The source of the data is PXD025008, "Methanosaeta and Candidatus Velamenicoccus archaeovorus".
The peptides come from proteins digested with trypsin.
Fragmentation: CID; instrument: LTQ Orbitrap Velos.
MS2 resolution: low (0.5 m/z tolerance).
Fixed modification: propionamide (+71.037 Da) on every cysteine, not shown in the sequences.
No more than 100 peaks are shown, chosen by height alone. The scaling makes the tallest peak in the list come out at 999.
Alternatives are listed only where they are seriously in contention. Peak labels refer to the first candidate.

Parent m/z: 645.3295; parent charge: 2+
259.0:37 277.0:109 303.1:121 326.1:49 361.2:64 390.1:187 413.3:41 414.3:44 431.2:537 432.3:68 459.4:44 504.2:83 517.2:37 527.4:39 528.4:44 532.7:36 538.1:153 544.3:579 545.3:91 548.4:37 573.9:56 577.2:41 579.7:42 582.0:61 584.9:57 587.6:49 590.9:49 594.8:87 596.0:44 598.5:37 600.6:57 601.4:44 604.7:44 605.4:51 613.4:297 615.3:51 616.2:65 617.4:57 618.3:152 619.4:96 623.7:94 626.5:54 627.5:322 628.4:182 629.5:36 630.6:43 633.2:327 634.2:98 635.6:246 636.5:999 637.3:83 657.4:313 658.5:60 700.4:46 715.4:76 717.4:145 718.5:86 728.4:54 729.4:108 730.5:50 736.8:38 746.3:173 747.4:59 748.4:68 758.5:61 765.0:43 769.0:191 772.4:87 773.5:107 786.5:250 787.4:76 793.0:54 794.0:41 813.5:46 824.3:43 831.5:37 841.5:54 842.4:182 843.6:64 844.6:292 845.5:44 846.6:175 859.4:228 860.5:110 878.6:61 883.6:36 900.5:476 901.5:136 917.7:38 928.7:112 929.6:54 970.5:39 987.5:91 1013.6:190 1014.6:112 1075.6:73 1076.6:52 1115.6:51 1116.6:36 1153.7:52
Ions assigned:
* 303.1 = y2
* 431.2 = y3
* 544.3 = y4
* 657.4 = y5
* 786.5 = y6
* 900.5 = y7
* 1013.6 = y8
* 277.0 = b2
* 390.1 = b3
* 504.2 = b4
* 633.2 = b5
* 746.3 = b6
* 859.4 = b7
* 987.5 = b8
* 1115.6 = b9
* 413.3 = y3-H2O
* 414.3 = y3-NH3
* 259.0 = b2-H2O
* 615.3 = b5-H2O
* 616.2 = b5-NH3
* 728.4 = b6-H2O
* 842.4 = b7-NH3
* 970.5 = b8-NH3
* 636.5 = precursor-H2O++
* 432.3 = y3 isotope
* 545.3 = y4 isotope
* 634.2 = b5 isotope
* 658.5 = y5 isotope
* 747.4 = b6 isotope
* 787.4 = y6 isotope
* 843.6 = b7-NH3 isotope
* 860.5 = b7 isotope
* 901.5 = y7 isotope
* 1014.6 = y8 isotope
* 1116.6 = b9 isotope
Assignment: M[Oxidation]ELNEIIQQR [firm]
PTMs: oxidation on M1; Formula: C53H92N16O19S; Calculated mass: 1288.6445 Da; Precursor error: -0.1 ppm; Precursor neutral mass: 1288.644 Da